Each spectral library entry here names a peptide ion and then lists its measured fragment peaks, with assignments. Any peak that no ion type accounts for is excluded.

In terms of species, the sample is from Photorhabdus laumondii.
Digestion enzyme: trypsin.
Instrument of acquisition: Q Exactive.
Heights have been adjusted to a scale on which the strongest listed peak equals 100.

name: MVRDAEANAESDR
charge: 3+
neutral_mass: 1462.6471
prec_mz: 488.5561
data:
  - MZ: 72.082
    y: 27
    ion: "imm(V)"
  - MZ: 84.045
    y: 29
    ion: "imm(E-H2O)"
  - MZ: 87.056
    y: 50
    ion: "imm(N)"
  - MZ: 102.055
    y: 55
    ion: "imm(E)"
  - MZ: 104.053
    y: 57
    ion: "imm(M)"
  - MZ: 158.093
    y: 17
    ion: "y1-NH3"
  - MZ: 173.093
    y: 6
    ion: "internal-AE-CO"
  - MZ: 175.119
    y: 77
    ion: "y1"
  - MZ: 186.087
    y: 17
    ion: "internal-AN"
  - MZ: 201.087
    y: 15
    ion: "internal-AE"
  - MZ: 203.122
    y: 30
    ion: "a2"
  - MZ: 231.117
    y: 6
    ion: "b2"
  - MZ: 290.146
    y: 12
    ion: "y2"
  - MZ: 351.665
    y: 6
    ion: "b6++"
  - MZ: 371.204
    y: 12
    ion: "internal-VRD"
  - MZ: 377.178
    y: 100
    ion: "y3"
  - MZ: 387.217
    y: 14
    ion: "b3"
  - MZ: 472.214
    y: 7
    ion: "internal-RDAE"
  - MZ: 502.244
    y: 32
    ion: "b4"
  - MZ: 506.222
    y: 89
    ion: "y4"
  - MZ: 573.282
    y: 41
    ion: "b5"
  - MZ: 577.257
    y: 70
    ion: "y5"
  - MZ: 608.761
    y: 11
    ion: "y11-NH3++"
  - MZ: 658.299
    y: 16
    ion: "y12-NH3++"
  - MZ: 674.275
    y: 15
    ion: "y6-NH3"
  - MZ: 691.303
    y: 34
    ion: "y6"
  - MZ: 702.326
    y: 63
    ion: "b6"
  - MZ: 745.317
    y: 12
    ion: "y7-NH3"
  - MZ: 762.332
    y: 6
    ion: "y7"
  - MZ: 773.364
    y: 32
    ion: "b7"
  - MZ: 887.403
    y: 15
    ion: "b8"
Probability: 99%

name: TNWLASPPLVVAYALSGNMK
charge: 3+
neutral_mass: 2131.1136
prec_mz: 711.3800
data:
  - MZ: 147.113
    y: 16
    ion: "y1"
  - MZ: 159.092
    y: 42
    ion: "imm(W)"
  - MZ: 171.113
    y: 18
    ion: "internal-VA"
  - MZ: 216.098
    y: 69
    ion: "b2"
  - MZ: 308.197
    y: 20
    ion: "internal-PPL"
  - MZ: 402.177
    y: 59
    ion: "b3"
  - MZ: 407.266
    y: 38
    ion: "internal-PPLV"
  - MZ: 449.218
    y: 46
    ion: "y4"
  - MZ: 506.335
    y: 17
    ion: "internal-PPLVV"
  - MZ: 515.262
    y: 16
    ion: "b4"
  - MZ: 536.250
    y: 67
    ion: "y5"
  - MZ: 649.334
    y: 77
    ion: "y6"
  - MZ: 655.318
    y: 18
    ion: "b6-H2O"
  - MZ: 673.331
    y: 19
    ion: "b6"
  - MZ: 720.372
    y: 76
    ion: "y7"
  - MZ: 730.405
    y: 49
    ion: "y14++"
  - MZ: 883.435
    y: 100
    ion: "y8"
  - MZ: 954.472
    y: 83
    ion: "y9"
  - MZ: 980.521
    y: 32
    ion: "b9"
  - MZ: 1053.541
    y: 44
    ion: "y10"
  - MZ: 1079.589
    y: 25
    ion: "b10"
Probability: 99%

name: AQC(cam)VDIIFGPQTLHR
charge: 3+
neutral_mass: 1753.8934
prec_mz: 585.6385
data:
  - MZ: 133.043
    y: 14
    ion: "imm(C(cam))"
  - MZ: 175.119
    y: 24
    ion: "y1"
  - MZ: 183.077
    y: 33
    ion: "b2-NH3"
  - MZ: 200.103
    y: 46
    ion: "b2"
  - MZ: 201.124
    y: 10
    ion: "internal-DI-CO"
  - MZ: 215.139
    y: 16
    ion: "internal-TL"
  - MZ: 229.118
    y: 11
    ion: "internal-DI"
  - MZ: 232.112
    y: 27
    ion: "internal-C(cam)V-CO"
  - MZ: 260.106
    y: 15
    ion: "internal-C(cam)V"
  - MZ: 312.179
    y: 13
    ion: "y2"
  - MZ: 328.188
    y: 10
    ion: "internal-VDI"
  - MZ: 342.203
    y: 10
    ion: "internal-DII"
  - MZ: 360.133
    y: 14
    ion: "b3"
  - MZ: 375.134
    y: 50
    ion: "internal-C(cam)VD"
  - MZ: 376.214
    y: 25
    ion: "y6++"
  - MZ: 404.725
    y: 19
    ion: "y7++"
  - MZ: 425.263
    y: 8
    ion: "y3"
  - MZ: 478.259
    y: 18
    ion: "y8++"
  - MZ: 488.219
    y: 22
    ion: "internal-C(cam)VDI"
  - MZ: 526.310
    y: 20
    ion: "y4"
  - MZ: 574.229
    y: 7
    ion: "b5"
  - MZ: 654.367
    y: 10
    ion: "y5"
  - MZ: 687.313
    y: 9
    ion: "b6"
  - MZ: 751.421
    y: 40
    ion: "y6"
  - MZ: 808.442
    y: 82
    ion: "y7"
  - MZ: 955.511
    y: 100
    ion: "y8"
  - MZ: 1068.594
    y: 32
    ion: "y9"
  - MZ: 1296.707
    y: 14
    ion: "y11"
Probability: 99%

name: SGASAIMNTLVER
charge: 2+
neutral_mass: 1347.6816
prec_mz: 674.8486
data:
  - MZ: 131.082
    y: 3
    ion: "internal-AS-CO"
  - MZ: 145.061
    y: 25
    ion: "b2"
  - MZ: 159.077
    y: 8
    ion: "internal-AS"
  - MZ: 175.119
    y: 13
    ion: "y1"
  - MZ: 198.088
    y: 5
    ion: "b3-H2O"
  - MZ: 216.098
    y: 26
    ion: "b3"
  - MZ: 272.161
    y: 5
    ion: "internal-SAI"
  - MZ: 285.120
    y: 26
    ion: "b4-H2O"
  - MZ: 287.136
    y: 4
    ion: "y2-NH3"
  - MZ: 303.130
    y: 11
    ion: "b4"
  - MZ: 304.162
    y: 8
    ion: "y2"
  - MZ: 346.173
    y: 6
    ion: "a5"
  - MZ: 356.157
    y: 34
    ion: "b5-H2O"
  - MZ: 374.168
    y: 28
    ion: "b5"
  - MZ: 403.232
    y: 9
    ion: "y3"
  - MZ: 459.257
    y: 6
    ion: "a6"
  - MZ: 469.241
    y: 8
    ion: "b6-H2O"
  - MZ: 487.253
    y: 7
    ion: "b6"
  - MZ: 516.316
    y: 7
    ion: "y4"
  - MZ: 617.362
    y: 11
    ion: "y5"
  - MZ: 714.382
    y: 5
    ion: "y6-NH3"
  - MZ: 731.405
    y: 38
    ion: "y6"
  - MZ: 844.438
    y: 3
    ion: "y7-H2O"
  - MZ: 845.420
    y: 8
    ion: "y7-NH3"
  - MZ: 862.446
    y: 100
    ion: "y7"
  - MZ: 975.530
    y: 61
    ion: "y8"
  - MZ: 1046.567
    y: 31
    ion: "y9"
  - MZ: 1133.599
    y: 19
    ion: "y10"
Probability: 99%